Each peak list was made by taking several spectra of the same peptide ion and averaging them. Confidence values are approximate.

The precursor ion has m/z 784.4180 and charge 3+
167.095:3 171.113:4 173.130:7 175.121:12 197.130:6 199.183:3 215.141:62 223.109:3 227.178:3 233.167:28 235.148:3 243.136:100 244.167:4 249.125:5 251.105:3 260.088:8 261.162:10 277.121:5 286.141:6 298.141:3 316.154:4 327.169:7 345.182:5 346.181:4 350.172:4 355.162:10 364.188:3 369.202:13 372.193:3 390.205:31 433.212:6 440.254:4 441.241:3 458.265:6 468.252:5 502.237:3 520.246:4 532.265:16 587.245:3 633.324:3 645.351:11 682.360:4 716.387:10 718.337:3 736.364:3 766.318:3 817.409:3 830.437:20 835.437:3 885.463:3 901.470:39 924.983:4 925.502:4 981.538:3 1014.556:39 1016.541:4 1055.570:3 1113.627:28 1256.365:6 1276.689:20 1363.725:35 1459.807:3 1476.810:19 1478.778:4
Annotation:
y1 +R: 175.121
y2 +H[Carbamidomethyl]: 369.202
y3 +Y: 532.265
y4 +L: 645.351
y5 +A: 716.387
y6 +N: 830.437
y7 +A: 901.470
y8 +I: 1014.556
y9 +V: 1113.627
y10 +Y: 1276.689
y11 +S: 1363.725
y11++: 682.360
y12 +L: 1476.810
y16++: 924.983
y17++ +L: 981.538
b2 +LE: 243.136
b3 +F: 390.205
b3-H2O: 372.193
a2: 215.141
internal-LG: 171.113
internal-IL-CO: 199.183
internal-SY-CO: 223.109
internal-IL: 227.178
internal-FL-CO: 233.167
internal-EF-CO: 249.125
internal-SY: 251.105
internal-GDS: 260.088
internal-FL: 261.162
internal-EF: 277.121
internal-LGD: 286.141
internal-DSI-H2O: 298.141
internal-DSI: 316.154
internal-LSY-H2O: 346.181
internal-SYV: 350.172
internal-LSY: 364.188
internal-FLGD: 433.212
Assignment: LEFLGDSILSYVIANALYH[Carbamidomethyl]R (99%)
Chemical formula: C109H167N27O31; Taxon: Escherichia coli

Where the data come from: Species sampled: Escherichia coli. Fragment ions were generated by HCD.